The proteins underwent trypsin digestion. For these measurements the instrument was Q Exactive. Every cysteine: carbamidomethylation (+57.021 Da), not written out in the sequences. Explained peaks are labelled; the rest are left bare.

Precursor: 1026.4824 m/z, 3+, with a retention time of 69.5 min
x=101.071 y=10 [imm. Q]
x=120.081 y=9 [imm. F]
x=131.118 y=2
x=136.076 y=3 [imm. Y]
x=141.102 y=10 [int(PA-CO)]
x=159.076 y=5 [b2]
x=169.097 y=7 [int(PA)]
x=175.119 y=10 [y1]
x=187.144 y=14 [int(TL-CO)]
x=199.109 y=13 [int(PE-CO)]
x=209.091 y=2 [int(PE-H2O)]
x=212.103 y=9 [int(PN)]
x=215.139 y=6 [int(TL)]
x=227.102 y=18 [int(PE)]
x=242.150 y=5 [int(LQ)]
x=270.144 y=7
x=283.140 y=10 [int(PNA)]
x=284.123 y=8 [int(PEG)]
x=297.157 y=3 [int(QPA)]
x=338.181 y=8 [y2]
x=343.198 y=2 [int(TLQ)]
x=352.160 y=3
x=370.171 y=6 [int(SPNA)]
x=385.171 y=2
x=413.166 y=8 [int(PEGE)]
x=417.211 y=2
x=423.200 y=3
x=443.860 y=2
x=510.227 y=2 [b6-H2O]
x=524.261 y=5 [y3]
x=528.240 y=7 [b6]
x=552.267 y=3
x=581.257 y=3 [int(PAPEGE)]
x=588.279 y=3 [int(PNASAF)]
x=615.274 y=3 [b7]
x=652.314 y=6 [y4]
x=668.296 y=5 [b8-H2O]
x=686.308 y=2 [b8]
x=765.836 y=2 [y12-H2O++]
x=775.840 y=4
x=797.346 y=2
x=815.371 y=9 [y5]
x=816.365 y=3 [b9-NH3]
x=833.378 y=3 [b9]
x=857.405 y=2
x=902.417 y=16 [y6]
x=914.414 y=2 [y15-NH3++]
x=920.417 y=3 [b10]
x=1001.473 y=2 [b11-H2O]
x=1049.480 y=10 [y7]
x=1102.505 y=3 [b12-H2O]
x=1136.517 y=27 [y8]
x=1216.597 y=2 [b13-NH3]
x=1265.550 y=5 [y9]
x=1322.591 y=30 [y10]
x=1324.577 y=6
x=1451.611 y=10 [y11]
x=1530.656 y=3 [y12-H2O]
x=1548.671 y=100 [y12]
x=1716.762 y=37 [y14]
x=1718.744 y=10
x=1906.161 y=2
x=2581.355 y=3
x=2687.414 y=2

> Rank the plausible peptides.
1) TGSPNASAFSVTLQPAPEGESFSYQWYR, probability 99%